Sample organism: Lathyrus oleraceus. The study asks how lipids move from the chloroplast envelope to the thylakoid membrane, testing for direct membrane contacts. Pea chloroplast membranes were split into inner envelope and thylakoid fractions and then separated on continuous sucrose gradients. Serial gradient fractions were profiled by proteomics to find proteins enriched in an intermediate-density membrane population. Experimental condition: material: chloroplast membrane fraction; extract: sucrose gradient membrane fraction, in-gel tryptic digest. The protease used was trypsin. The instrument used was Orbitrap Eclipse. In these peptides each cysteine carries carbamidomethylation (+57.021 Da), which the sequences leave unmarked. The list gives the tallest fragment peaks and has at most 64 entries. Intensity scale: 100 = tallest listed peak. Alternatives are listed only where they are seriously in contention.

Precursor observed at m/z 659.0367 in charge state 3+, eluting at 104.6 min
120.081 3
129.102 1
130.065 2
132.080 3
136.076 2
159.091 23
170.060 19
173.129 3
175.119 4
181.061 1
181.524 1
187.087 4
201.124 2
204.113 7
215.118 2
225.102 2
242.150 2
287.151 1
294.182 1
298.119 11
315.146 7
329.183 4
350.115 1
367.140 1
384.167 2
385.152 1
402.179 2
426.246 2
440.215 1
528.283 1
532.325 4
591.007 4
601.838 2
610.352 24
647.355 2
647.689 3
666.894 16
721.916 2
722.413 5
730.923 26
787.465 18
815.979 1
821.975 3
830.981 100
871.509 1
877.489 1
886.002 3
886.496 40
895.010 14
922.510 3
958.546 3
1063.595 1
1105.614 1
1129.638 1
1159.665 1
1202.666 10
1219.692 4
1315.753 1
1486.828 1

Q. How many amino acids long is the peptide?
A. 16 residues long.

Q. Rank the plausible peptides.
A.
1. WQSIQLPFSSLRPIFR [confident, 99%]

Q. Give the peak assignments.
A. imm F at 120.081, imm W at 159.091, internal SI-CO at 173.129, y1+ at 175.119, internal SI at 201.124, internal IQ at 242.150, a2+ at 287.151, b2-NH3+ at 298.119, b2+ at 315.146, internal QSI at 329.183, b3-H2O+ at 384.167, b3-NH3+ at 385.152, b3+ at 402.179, y4+ at 532.325, y10-NH3++ at 601.838, y10++ at 610.352, y11++ at 666.894, y12-H2O++ at 721.916, y12-NH3++ at 722.413, y12++ at 730.923, y13++ at 787.465, y14-H2O++ at 821.975, y14++ at 830.981, y7-NH3+ at 871.509, y15-H2O++ at 886.002, y15-NH3++ at 886.496, y15++ at 895.010, y8-NH3+ at 958.546, y9-NH3+ at 1105.614, y10-NH3+ at 1202.666, y10+ at 1219.692, y11-NH3+ at 1315.753

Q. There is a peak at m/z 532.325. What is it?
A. Peak m/z 532.325 -> y4+: the last 4 residues (PIFR), charge 1+.

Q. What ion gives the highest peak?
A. m/z 830.981 = y14++; the last 14 residues (SIQLPFSSLRPIFR), charge 2+.

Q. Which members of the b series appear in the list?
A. b2 and b3.